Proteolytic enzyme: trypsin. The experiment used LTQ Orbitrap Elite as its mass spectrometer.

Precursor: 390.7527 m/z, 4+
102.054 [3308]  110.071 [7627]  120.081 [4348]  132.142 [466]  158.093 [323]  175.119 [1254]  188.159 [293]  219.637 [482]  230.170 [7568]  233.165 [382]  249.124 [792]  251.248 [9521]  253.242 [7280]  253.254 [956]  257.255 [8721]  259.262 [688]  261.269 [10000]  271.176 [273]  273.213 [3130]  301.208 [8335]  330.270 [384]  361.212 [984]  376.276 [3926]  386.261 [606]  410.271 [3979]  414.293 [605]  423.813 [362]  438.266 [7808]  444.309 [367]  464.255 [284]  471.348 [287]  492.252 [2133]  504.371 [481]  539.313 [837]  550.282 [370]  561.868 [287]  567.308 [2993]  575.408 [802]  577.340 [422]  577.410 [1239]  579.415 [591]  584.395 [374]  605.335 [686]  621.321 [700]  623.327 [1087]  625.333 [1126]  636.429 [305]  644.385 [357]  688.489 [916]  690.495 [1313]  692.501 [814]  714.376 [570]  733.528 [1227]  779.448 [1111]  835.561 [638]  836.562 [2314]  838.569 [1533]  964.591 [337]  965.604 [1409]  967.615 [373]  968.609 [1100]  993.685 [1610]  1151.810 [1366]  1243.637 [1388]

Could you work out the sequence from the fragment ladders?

The precursor ion (m/z 390.7527, charge 4+) has a neutral mass of 1558.982 Da.

With water plus a proton (19.018) as the starting point, the y ladder from the C-terminus reads:
y1 376.276: +357.258 = K(+229.16)
y2 733.528: +357.252 = K(+229.16)
y4 993.685: +260.157 = tentatively F + L/I, order unknown
Gap between the last y ion and the whole peptide (MH+): 566.30 = an open gap

From a start of one proton (1.007), the b ions read from the N-terminal end:
b1 301.208: +300.201 = A with the terminal +229.16
b2 438.266: +137.058 = H
b3 567.308: +129.042 = E
b4 714.376: +147.068 = F
Final b -> MH+ less water: 827.60 = an open gap

From b 714.376, y 733.528 and the neutral mass: 113.09 = L/I

The sequence assigned to this spectrum is [TMT6plex]-AHEFLK[TMT6plex]K[TMT6plex], and its computed mass is 1558.980 Da. These steps cannot tell L from I.

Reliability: very high
Peak assignments:
Imm-E 102.054
Imm-H 110.071
Imm-F 120.081
b2++ 219.637
whole tag 230.170
a1 273.213
b1 301.208
y1 376.276
a2 410.271
y3++ 423.813
b2 438.266
a3 539.313
y5++ 561.868
b3 567.308
b4 714.376
y2 733.528
y4 993.685